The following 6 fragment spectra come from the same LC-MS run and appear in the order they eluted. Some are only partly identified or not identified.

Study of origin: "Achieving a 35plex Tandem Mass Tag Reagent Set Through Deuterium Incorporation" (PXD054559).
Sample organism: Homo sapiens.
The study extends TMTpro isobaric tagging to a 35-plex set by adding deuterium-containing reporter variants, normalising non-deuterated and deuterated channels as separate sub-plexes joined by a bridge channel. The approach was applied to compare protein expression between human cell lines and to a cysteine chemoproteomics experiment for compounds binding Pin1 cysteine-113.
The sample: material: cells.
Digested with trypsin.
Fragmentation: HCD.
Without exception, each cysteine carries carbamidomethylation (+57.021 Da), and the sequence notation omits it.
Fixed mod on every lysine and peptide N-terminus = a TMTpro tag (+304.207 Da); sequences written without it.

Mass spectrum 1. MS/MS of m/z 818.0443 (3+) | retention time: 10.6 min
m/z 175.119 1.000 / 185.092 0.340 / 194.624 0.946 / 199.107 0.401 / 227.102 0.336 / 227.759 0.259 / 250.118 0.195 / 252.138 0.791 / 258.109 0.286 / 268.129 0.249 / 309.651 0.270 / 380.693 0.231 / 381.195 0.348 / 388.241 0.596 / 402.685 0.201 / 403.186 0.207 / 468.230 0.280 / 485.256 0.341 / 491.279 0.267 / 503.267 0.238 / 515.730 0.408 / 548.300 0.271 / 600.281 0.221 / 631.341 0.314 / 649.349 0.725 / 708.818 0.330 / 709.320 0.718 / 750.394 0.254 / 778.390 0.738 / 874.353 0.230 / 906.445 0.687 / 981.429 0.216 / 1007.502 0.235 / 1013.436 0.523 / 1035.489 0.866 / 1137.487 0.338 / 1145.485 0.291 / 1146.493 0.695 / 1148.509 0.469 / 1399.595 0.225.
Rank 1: GEGTEQEPSTTPEADDDGRR isolated at M+1 (0.99)
Formula: C91[13C]7H156N28[15N]2O43; Cleavages seen: 12 of 19
Peak assignments:
y1	175.119
internal-PS	185.092
y3^2	194.624
internal-TP	199.107
internal-EP	227.102
y4^2	252.138
internal-EQ	258.109
y5^2	309.651
y3	388.241
y7^2	402.685
y7^2 iso1	403.186
y4-H2O	485.256
b2	491.279
y4	503.267
y9^2	515.730
b3	548.300
y5-H2O	600.281
b4-H2O	631.341
b4	649.349
y13^2	708.818
y13^2 iso1	709.320
a5	750.394
b5	778.390
b6	906.445
a7	1007.502
y9-NH3	1013.436
b7	1035.489
y13-NH3	1399.595

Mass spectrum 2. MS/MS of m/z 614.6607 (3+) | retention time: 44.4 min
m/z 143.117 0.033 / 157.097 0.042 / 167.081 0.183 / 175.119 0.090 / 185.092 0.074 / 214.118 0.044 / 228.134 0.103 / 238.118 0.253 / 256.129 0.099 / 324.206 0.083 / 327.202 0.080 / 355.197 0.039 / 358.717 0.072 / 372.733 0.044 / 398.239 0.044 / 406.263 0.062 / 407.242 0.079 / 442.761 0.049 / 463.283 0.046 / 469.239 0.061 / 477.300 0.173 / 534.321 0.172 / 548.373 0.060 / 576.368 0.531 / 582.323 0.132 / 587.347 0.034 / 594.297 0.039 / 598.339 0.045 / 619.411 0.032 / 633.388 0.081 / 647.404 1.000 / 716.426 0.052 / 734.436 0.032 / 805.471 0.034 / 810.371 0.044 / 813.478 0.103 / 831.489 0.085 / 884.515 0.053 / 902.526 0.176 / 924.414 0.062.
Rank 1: SAAVTALNSESNFAR (0.90)
Formula: C72[13C]7H129N21[15N]2O27; Error: -0.1 ppm; Cleavages seen: 9 of 14
Peak assignments:
y1	175.119
b2	463.283
b3	534.321
y5	594.297
b4	633.388
b5-H2O	716.426
b5	734.436
b6	805.471
y7	810.371
y8	924.414

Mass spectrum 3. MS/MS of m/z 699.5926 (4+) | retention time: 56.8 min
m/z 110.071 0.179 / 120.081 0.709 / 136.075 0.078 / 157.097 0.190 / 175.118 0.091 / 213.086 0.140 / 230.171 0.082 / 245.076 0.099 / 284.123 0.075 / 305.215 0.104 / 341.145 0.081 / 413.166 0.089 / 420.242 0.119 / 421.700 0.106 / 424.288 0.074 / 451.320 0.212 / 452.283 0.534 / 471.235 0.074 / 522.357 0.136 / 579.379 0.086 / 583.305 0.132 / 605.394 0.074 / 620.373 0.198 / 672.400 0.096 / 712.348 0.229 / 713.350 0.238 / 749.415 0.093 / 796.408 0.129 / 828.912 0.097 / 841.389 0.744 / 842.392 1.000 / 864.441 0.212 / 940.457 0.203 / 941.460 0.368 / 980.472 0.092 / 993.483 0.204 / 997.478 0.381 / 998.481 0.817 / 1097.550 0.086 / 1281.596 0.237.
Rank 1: FPAEDEFPDLSAHN[Deamidated]NHM[Oxidation]AK (0.45); alternatively FPAEDEFPDLSAHNN[Deamidated]HM[Oxidation]AK (0.35)
Localization is not certain.
Peak assignments for the leading candidate:
imm. H	110.071
imm. F	120.081
intact tag	305.215
internal-PAED	413.166
a1	424.288
y1	451.320
b1	452.283
y2	522.357
y3-CH4SO	605.394
b3	620.373
b4	749.415
b5	864.441
b6	993.483

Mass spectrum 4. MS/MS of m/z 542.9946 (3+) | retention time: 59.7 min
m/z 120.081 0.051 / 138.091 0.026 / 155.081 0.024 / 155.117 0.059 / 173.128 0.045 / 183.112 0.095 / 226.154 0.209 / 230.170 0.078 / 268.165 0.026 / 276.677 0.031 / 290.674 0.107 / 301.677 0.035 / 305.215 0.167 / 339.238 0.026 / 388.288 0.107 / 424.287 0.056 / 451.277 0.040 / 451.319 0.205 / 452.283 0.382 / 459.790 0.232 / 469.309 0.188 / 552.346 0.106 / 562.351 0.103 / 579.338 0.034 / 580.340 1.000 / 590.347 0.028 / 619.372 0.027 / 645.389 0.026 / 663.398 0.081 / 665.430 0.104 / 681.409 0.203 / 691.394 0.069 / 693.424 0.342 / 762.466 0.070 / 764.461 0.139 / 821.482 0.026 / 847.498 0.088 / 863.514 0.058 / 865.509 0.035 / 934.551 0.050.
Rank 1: FQIATVTE[Dehydrated]K (0.55); alternatively FQIATVT[Dehydrated]EK (0.35)
Localization is not certain.
Peak assignments for the leading candidate:
imm. F	120.081
intact tag	305.215
a1	424.287
y1	451.319
b1	452.283
a2	552.346
y2	562.351
b2	580.340
y3-H2O	645.389
y3	663.398
a3	665.430
b3	693.424
y4	762.466
b4	764.461
b5-H2O	847.498
y5	863.514
b5	865.509
y6	934.551

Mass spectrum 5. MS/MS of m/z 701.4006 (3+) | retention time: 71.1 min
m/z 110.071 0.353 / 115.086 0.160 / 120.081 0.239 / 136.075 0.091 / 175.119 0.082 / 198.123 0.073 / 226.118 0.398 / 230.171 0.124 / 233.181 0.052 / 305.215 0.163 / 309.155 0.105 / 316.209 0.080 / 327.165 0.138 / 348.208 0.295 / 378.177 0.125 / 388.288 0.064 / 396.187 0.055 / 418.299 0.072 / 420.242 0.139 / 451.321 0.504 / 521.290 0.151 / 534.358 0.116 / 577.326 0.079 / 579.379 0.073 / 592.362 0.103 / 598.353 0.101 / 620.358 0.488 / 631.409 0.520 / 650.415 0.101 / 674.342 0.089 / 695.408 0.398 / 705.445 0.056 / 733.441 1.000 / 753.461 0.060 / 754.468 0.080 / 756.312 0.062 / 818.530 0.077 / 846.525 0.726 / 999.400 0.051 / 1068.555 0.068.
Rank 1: DTVLLPQTSFPM[Oxidation]K isolated at M+1 (0.99)
Formula: C83[13C]14H159N17[15N]4O27S; Cleavages seen: 8 of 12
Peak assignments:
imm. F	120.081
internal-PQ-CO	198.123
internal-PQ	226.118
intact tag	305.215
internal-PQT-H2O	309.155
y3-CH4SO^2	316.209
internal-PQT	327.165
y3^2	348.208
b1	420.242
y1	451.321
b2	521.290
y2-CH4SO	534.358
a3	592.362
y2	598.353
b3	620.358
y3-CH4SO	631.409
y3	695.408
a4	705.445
b4	733.441
a5	818.530
b5	846.525

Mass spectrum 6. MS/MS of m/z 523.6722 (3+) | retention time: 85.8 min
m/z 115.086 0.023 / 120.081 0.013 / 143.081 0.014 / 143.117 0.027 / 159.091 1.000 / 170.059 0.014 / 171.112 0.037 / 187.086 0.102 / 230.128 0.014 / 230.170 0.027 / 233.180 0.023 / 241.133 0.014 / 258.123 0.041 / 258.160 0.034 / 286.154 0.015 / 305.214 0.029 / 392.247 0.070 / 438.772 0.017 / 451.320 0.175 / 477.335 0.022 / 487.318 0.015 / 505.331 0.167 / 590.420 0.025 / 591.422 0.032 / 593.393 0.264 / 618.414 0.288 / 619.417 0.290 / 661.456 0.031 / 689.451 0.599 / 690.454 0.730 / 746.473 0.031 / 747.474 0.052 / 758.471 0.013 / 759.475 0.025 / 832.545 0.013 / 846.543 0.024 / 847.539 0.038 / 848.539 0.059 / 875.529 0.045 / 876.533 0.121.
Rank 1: SLLAWVAAK isolated at M+2 (0.90)
Formula: C62[13C]14H125N13[15N]4O17; Cleavages seen: 7 of 8
Peak assignments:
internal-AA-CO	115.086
internal-AA	143.081
internal-VA-CO	143.117
imm. W	159.091
internal-VA	171.112
internal-AW-CO	230.128
internal-AW	258.123
internal-WV-CO	258.160
internal-WV	286.154
intact tag	305.214
b1	392.247
y1	451.320
a2	477.335
b2-H2O	487.318
b2	505.331
a3	590.420
a3 iso1	591.422
y3	593.393
b3	618.414
b3 iso1	619.417
a4	661.456
b4	689.451
b4 iso1	690.454
a5	847.539
a5 iso1	848.539
b5	875.529
b5 iso1	876.533